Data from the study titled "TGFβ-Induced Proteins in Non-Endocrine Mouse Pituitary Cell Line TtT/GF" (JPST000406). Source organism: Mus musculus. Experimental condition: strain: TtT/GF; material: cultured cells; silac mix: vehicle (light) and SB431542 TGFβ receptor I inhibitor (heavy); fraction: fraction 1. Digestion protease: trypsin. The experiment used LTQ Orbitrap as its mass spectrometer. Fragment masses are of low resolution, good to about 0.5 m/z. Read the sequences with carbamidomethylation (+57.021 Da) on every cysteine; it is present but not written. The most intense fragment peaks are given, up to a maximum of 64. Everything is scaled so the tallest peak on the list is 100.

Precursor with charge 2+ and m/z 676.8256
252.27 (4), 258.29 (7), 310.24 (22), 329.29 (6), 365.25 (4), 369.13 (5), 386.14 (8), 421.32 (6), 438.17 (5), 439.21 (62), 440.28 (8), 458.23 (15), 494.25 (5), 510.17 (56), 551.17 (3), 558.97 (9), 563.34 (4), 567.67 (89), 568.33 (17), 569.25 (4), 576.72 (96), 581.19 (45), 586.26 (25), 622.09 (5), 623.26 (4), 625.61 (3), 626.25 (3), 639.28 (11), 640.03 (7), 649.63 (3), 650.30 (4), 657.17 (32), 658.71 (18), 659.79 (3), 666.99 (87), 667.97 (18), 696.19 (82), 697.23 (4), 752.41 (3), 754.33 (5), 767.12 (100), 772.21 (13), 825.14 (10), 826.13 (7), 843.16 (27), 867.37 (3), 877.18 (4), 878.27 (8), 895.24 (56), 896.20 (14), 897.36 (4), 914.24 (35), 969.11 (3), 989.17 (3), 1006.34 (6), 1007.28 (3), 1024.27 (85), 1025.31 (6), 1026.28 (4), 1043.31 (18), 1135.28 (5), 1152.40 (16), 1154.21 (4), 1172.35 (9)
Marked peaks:
* 310.24 = y2 +ER(+6.02)
* 439.21 = y3 +E
* 510.17 = y4 +A
* 581.19 = y5 +A
* 696.19 = y6 +D
* 767.12 = y7 +A
* 895.24 = y8 +Q
* 1024.27 = y9 +E
* 1152.40 = y10 +Q
* 576.72 = y10 2+
* 458.23 = b4
* 586.26 = b5 +Q
* 657.17 = b6 +A
* 772.21 = b7 +D
* 843.16 = b8 +A
* 914.24 = b9 +A
* 1043.31 = b10 +E
* 1172.35 = b11 +E
* 877.18 = y8-H2O
* 878.27 = y8-NH3
* 1006.34 = y9-H2O
* 1135.28 = y10-NH3
* 639.28 = b6-H2O
* 754.33 = b7-H2O
* 825.14 = b8-H2O
* 440.28 = y3 M+1
* 697.23 = y6 M+1
Suggested sequence: SLQEQADAAEER(+6.02)
Reliability: near certain
Intensity explained: 69% | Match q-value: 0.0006 | From protein: Tropomyosin 1, alpha (Tpm1, E9Q455)